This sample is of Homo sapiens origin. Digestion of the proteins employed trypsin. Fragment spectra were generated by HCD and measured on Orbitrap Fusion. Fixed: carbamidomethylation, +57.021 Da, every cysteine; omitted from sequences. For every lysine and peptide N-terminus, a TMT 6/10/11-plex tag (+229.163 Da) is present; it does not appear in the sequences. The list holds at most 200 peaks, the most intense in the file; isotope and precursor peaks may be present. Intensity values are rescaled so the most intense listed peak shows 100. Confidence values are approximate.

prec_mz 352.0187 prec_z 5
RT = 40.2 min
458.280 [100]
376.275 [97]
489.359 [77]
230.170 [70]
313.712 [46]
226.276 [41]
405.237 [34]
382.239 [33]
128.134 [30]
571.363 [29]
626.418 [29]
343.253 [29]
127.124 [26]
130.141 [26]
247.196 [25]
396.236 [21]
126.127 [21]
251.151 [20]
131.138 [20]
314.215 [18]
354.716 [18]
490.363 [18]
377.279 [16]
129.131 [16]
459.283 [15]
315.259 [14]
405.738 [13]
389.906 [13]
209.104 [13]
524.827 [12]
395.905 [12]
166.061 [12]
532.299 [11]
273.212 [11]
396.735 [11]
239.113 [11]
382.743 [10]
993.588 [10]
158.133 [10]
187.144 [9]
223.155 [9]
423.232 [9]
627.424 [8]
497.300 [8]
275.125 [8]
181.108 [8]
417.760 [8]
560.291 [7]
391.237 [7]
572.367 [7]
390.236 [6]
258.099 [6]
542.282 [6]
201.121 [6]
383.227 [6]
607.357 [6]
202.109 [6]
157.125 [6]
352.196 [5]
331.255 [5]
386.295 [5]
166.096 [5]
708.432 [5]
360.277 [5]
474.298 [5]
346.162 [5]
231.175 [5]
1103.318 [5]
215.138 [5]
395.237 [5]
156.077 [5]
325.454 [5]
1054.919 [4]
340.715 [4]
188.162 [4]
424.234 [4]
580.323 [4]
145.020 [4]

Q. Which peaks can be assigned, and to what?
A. y1 +K at 376.275 | y2 +L at 489.359 | y3 +H at 626.418 | y3++ at 313.712 | y4++ +H at 382.239 | y5++ +A at 417.760 | y6++ +L at 474.298 | y7++ +T at 524.827 | y8+++ +H at 395.905 | b1 +L at 343.253 | b2 +D at 458.280 | b3 +I at 571.363 | b4++ +H at 354.716 | b5++ +T at 405.237 | b7 +LA at 993.588 | b7++ at 497.300 | b5-H2O++ at 396.236 | a1 at 315.259 | int. AH-CO at 181.108 | int. TL-CO at 187.144 | int. AH at 209.104 | int. TL at 215.138 | int. IH-CO at 223.155 | int. HT at 239.113 | int. IH at 251.151 | int. HH at 275.125 | int. AHH at 346.162 | int. IHT at 352.196 | int. HTLA at 423.232 | whole tag at 230.170 | reporter ion at 126.127 | reporter ion at 127.124 | reporter ion at 128.134 | reporter ion at 129.131 | reporter ion at 130.141 | reporter ion at 131.138 | whole tag iso1 at 231.175 | y3++ iso1 at 314.215 | y1 iso1 at 377.279 | y4++ iso1 at 382.743 | b5-H2O++ iso1 at 396.735 | b5++ iso1 at 405.738 | int. HTLA iso1 at 424.234 | b2 iso1 at 459.283 | y2 iso1 at 490.363 | b3 iso1 at 572.367 | y3 iso1 at 627.424

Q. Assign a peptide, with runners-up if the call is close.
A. LDIHTLAHHLK
Estimated confidence: very strong

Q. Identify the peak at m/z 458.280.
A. You are looking at b2 at m/z 458.280, which corresponds to the first 2 residues (LD), charge 1+.